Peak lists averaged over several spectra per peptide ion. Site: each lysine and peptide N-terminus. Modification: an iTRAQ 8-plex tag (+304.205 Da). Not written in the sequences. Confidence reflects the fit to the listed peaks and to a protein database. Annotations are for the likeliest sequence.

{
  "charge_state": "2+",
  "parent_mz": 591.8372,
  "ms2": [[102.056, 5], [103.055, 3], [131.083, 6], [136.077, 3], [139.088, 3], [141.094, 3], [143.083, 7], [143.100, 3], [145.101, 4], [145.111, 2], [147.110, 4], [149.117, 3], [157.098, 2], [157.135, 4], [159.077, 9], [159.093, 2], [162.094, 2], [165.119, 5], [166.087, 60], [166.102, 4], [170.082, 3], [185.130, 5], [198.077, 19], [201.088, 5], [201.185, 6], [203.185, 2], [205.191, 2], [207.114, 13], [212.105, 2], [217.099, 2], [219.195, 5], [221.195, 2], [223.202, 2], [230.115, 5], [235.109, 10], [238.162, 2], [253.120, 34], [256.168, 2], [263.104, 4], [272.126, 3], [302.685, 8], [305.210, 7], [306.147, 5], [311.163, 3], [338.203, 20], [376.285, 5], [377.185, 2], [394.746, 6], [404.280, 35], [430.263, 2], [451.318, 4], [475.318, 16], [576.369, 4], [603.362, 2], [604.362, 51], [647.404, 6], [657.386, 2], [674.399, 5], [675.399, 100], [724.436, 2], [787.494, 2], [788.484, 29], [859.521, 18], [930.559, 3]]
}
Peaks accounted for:
166.09: y1 +F
253.12: y2 +S
404.28: b1 +V
475.32: b2 +A
604.36: b3 +E
675.40: b4 +A
788.48: b5 +I
859.52: b6 +A
930.56: b7 +A
235.11: y2-H2O
306.15: y3-H2O
377.19: y4-H2O
657.39: b4-H2O
376.29: a1
576.37: a3
647.40: a4
131.08: internal AS-CO
143.08: internal AA
157.14: internal AI-CO
159.08: internal AS
185.13: internal AI
201.09: internal AE
212.11: internal AAS-H2O
230.12: internal AAS
256.17: internal AIA
272.13: internal AEA
102.06: Imm-E
305.21: tag ion
Candidates, best first: {"VAEAIAASF": "99%"}
Mods: only the fixed ones
Bonds covered: 8 of 8
From protein: Superoxide dismutase [Fe] (sodB, P0AGD3)
Location: 93-101
Organism: Escherichia coli
Residues whose order the peaks leave open: none

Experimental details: Biological source: Escherichia coli. Tandem mass spectra were obtained by HCD.